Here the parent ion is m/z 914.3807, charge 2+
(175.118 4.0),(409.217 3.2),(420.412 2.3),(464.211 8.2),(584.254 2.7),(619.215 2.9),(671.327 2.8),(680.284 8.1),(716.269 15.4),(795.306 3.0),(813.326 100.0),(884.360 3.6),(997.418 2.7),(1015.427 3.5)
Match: EQSTGDGPTAAPPGPDTDD
Confidence in the match: toss-up
Precursor neutral mass: 1826.747 Da
Peak identities:
ion	m/z
y6+	619.215
y7+	716.269
y8+	813.326
y9+	884.360
b11+	1015.427
y8-H2O+	795.306
b11-H2O+	997.418
int PPGPD	464.211

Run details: The sample was sourced from Myxococcus xanthus DK 1622. The sample: strain: DK1622 derivative. Peptides were generated by digestion with trypsin. Data acquired on Q Exactive.